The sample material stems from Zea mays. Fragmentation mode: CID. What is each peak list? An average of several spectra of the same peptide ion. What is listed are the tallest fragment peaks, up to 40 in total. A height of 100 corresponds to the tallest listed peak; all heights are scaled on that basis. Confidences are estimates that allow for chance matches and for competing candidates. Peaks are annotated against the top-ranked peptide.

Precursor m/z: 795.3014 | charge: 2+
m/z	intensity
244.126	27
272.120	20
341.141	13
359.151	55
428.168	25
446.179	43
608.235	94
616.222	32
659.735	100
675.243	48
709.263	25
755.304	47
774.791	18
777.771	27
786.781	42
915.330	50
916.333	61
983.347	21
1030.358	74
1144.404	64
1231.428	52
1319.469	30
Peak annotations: 659.735 is y11(2+), 608.235 is y5, 1030.358 is y8, 1144.404 is y9, 359.151 is b4, 1231.428 is y10, 915.330 is y7, 675.243 is b7, 755.304 is y6, 446.179 is b5, 786.781 is p-NH3(2+), 616.222 is y10(2+), 244.126 is a3, 709.263 is y12(2+), 428.168 is b5-H2O, 272.120 is b3, 341.141 is b4-H2O
Likeliest peptide: GDVSSNDC[Carbamidomethyl]FDC[Carbamidomethyl]GTR (confident, 99%)
Mods: carbamidomethylation on C8 and carbamidomethylation on C11
Monoisotopic mass: 1588.5882 Da
Cleavages seen: 8 of 13
Order not shown by the fragments: G1-D2, D10-R14